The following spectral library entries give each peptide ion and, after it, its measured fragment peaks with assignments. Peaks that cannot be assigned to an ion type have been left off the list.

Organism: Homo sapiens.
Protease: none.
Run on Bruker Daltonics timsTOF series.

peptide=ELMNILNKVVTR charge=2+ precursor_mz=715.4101
359.171	15	int(LMN)
375.228	11	y3+
470.208	20	b4-H2O+
474.296	22	y4+
488.217	26	b4+
573.302	16	a5+
583.299	24	b5-H2O+
601.292	36	b5+
602.392	28	y5+
650.893	21	y11++
699.400	25	y6-NH3+
706.906	12	prec-NH3++
829.520	195	y7+
942.604	73	y8+
1039.622	24	y9-NH3+
1055.585	15	b9+
1056.647	155	y9+
1170.659	10	y10-NH3+
1187.685	198	y10+
1429.812	999	prec+
P(correct): 99%

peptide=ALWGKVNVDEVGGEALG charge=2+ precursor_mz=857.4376
428.210	289	y5-H2O+
503.240	305	y6+
556.793	409	b10++
602.295	431	y7+
655.393	469	b6+
663.340	323	b13++
846.382	320	y9+
868.498	664	b8+
983.523	425	b9+
1112.573	877	b10+
1211.630	900	b11+
1454.723	999	b14+
1507.727	422	b15-H2O+
1525.751	892	b15+
1638.831	209	b16+
P(correct): 99%

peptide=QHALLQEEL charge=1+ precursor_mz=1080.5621
322.181	37	int(HAL)
337.153	76	b3+
432.231	52	b4-H2O+
433.213	170	b4-NH3+
435.263	23	int(HALL)
450.241	147	b4+
501.229	60	y4-NH3+
535.330	60	a5+
545.320	31	b5-H2O+
546.297	227	b5-NH3+
563.324	359	b5+
613.323	28	y5-H2O+
614.315	54	y5-NH3+
631.329	24	y5+
673.380	39	b6-H2O+
674.357	152	b6-NH3+
691.381	187	b6+
797.424	25	y7-H2O+
802.417	53	b7-H2O+
803.400	190	b7-NH3+
815.438	80	y7+
820.424	196	b7+
931.462	103	b8-H2O+
932.449	245	b8-NH3+
949.469	326	b8+
952.522	49	y8+
1062.538	999	prec-H2O+
P(correct): 99%

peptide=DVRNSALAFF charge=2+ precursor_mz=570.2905
313.148	64	y2+
371.204	30	b3+
384.181	16	y3+
457.244	13	int(VRNS)
497.268	17	y4+
555.243	26	b5-NH3+
572.270	56	b5+
615.320	54	a6+
625.294	19	b6-H2O+
643.310	246	b6+
728.401	98	a7+
756.393	416	b7+
799.437	311	a8+
809.418	14	b8-H2O+
810.408	39	b8-NH3+
827.432	999	b8+
946.505	109	a9+
957.467	33	b9-NH3+
974.501	257	b9+
P(correct): 99%

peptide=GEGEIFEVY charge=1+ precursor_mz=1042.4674
300.151	128	int(GEI)
373.132	266	b4+
390.194	158	int(EIF)
447.216	86	int(GEIF)
458.218	198	a5+
468.202	127	b5-H2O+
486.215	249	b5+
489.270	155	int(IFEV)
557.260	295	y4+
605.287	391	a6+
615.270	373	b6-H2O+
633.283	376	b6+
734.334	360	a7+
744.320	335	b7-H2O+
762.324	999	b7+
833.396	646	a8+
843.384	151	b8-H2O+
861.392	948	b8+
P(correct): 99%

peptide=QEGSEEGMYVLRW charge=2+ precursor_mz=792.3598
258.102	29	b2+
361.193	106	y2+
474.277	215	y3+
573.345	204	y4+
643.210	73	b6-NH3+
660.256	41	b6+
700.236	194	b7-NH3+
736.411	499	y5+
831.276	84	b8-NH3+
867.451	220	y6+
924.473	601	y7+
1011.360	43	b9+
1053.510	440	y8+
1110.461	42	b10+
1182.550	94	y9+
1269.578	108	y10+
1308.595	34	y11-H2O+
1326.603	289	y11+
1361.579	82	b12-H2O+
1455.630	53	y12+
1583.710	999	prec+
P(correct): 99%